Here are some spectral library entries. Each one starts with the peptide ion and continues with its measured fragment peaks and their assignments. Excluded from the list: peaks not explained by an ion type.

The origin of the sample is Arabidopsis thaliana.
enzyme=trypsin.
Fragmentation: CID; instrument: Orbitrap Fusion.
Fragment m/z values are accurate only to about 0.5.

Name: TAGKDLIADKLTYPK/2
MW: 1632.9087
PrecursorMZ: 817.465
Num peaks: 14
244.34 182 y2
407.32 555 y3
408.24 207 y3 isotope
455.29 290 b5-H2O
621.36 327 y5
699.40 430 b7
731.87 571 y13 2+
749.35 999 y6
808.63 852 p-H2O 2+
885.55 283 b9
935.58 388 y8
1048.84 460 y9
1227.88 589 b12
1277.03 392 y11
Chance of being right: 0.99

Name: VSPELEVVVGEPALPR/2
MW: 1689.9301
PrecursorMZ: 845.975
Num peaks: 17
553.35 999 y5
554.35 469 y5 isotope
655.34 80 b6
682.52 516 y6
683.57 109 y6 isotope
739.43 722 y7
754.56 167 b7
796.72 105 y15 2+
835.59 185 b8-H2O
838.45 199 y8
853.56 96 b8
952.67 476 b9
953.52 361 b9 isotope
1009.70 276 b10
1010.61 197 b10 isotope
1138.74 356 b11
1419.91 205 b14
Chance of being right: 0.99